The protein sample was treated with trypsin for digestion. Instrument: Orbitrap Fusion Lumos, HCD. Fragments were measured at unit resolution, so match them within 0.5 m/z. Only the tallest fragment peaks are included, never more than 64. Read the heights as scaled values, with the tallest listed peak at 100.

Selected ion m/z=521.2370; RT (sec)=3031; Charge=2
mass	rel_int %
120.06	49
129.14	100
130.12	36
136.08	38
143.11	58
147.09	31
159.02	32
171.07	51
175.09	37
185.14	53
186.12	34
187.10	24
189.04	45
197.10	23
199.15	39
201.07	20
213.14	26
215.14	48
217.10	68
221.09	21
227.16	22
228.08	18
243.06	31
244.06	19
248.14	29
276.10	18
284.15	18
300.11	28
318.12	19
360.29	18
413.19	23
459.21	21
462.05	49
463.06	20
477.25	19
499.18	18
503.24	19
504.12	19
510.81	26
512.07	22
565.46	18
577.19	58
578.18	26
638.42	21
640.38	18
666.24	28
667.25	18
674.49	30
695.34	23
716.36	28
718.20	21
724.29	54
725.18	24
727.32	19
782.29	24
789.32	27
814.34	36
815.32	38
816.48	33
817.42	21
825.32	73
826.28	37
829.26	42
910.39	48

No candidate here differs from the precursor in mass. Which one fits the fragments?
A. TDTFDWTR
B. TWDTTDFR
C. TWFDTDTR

Choose A, TDTFDWTR.

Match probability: 0.99
Fragment matches:
y6+: 825.32
b2+: 217.10
y4+: 577.19
y5+: 724.29
immonium F: 120.06
y3+: 462.05
a2+: 189.04
y6+ iso1: 826.28
y1+: 175.09
immonium W: 159.02
b3-H2O+: 300.11
y4+ iso1: 578.18
y5+ iso1: 725.18
y6++: 413.19
parent-H2O++: 512.07
y3+ iso1: 463.06
b3+: 318.12
y2+: 276.10